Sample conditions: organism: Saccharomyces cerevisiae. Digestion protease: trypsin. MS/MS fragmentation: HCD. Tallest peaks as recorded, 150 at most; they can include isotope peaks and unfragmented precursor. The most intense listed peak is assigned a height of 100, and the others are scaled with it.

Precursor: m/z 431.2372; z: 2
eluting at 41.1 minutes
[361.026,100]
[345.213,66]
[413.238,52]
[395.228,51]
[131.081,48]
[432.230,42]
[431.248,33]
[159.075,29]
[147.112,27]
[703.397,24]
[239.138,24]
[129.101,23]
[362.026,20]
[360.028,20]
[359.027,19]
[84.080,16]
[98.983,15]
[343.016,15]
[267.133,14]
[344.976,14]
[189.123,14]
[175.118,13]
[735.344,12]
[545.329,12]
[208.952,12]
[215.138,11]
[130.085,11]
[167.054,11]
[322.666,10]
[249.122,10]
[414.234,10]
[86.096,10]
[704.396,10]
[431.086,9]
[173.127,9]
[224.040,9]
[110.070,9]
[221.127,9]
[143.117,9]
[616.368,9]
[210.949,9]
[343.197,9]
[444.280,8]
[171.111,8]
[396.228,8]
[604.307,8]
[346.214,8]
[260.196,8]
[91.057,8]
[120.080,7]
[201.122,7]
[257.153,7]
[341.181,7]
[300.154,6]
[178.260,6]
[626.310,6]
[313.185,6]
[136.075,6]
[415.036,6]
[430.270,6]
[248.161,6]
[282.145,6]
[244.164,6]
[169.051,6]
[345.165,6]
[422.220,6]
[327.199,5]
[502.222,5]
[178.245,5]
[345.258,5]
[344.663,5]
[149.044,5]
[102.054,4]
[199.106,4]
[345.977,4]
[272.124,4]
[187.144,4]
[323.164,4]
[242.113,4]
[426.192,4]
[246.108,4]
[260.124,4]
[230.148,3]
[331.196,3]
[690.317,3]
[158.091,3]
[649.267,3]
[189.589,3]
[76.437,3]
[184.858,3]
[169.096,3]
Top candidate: SASATVPTK (0.99)
Modifications: none
Calculated mass: 860.4603 Da
Matched intensity: 29%
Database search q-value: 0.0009
Precursor neutral mass: 860.460 Da
Order taken from the database: S1-A2
Explained peaks: [(147.112, "y1 +K"), (248.161, "y2 +T"), (345.213, "y3 +P"), (444.280, "y4 +V"), (545.329, "y5 +T"), (616.368, "y6 +A"), (703.397, "y7 +S"), (159.075, "b2 +SA"), (246.108, "b3 +S"), (129.101, "y1-H2O"), (130.085, "y1-NH3"), (230.148, "y2-H2O"), (327.199, "y3-H2O"), (343.197, "y7-H2O++"), (131.081, "a2"), (242.113, "internal-SAT-H2O"), (260.124, "internal-SAT"), (84.080, "imm. K-NH3"), (346.214, "y3 iso1"), (704.396, "y7 iso1")]